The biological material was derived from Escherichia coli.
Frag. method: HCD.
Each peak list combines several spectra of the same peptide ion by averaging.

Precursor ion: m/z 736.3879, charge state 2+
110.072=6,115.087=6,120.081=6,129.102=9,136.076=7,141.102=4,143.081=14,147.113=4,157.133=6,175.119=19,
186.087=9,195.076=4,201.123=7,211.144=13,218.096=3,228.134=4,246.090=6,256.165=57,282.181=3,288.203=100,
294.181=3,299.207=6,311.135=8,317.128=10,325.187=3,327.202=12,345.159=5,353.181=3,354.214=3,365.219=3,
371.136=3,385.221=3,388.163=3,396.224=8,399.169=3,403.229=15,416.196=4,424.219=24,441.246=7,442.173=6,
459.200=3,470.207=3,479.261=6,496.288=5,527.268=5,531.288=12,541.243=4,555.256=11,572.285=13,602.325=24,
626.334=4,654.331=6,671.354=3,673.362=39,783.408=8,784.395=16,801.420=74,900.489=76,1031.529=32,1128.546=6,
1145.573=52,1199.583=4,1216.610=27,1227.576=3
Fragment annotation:
  115.087 a2
  143.081 b2
  175.119 y1
  186.087 AN internal
  218.096 NM-CO internal
  228.134 VQ internal
  246.090 NM internal
  256.165 b3
  288.203 y2
  299.207 a4
  317.128 ANM internal
  327.202 b4
  345.159 NMV internal
  385.221 y3-H2O
  403.229 y3
  416.196 ANMV internal
  424.219 b5-NH3
  441.246 b5
  531.288 y4
  555.256 b6-NH3
  572.285 b6
  602.325 y5
  654.331 b7-NH3
  671.354 b7
  673.362 y6
  784.395 y7-NH3
  801.420 y7
  900.489 y8
  1031.529 y9
  1128.546 y10-NH3
  1145.573 y10
  1199.583 y11-NH3
  1216.610 y11
Ranked matches:
1) AALANMVQAAQN(deam)LR - almost certain
Formula: C61H106N20O20S
Calculated monoisotopic mass: 1470.7613 Da
Cleavages seen: 12 of 13
Protein: 5-methyltetrahydropteroyltriglutamate--homocysteine methyltransferase (metE, P25665)
Residues: 738-751
Protein's organism: Escherichia coli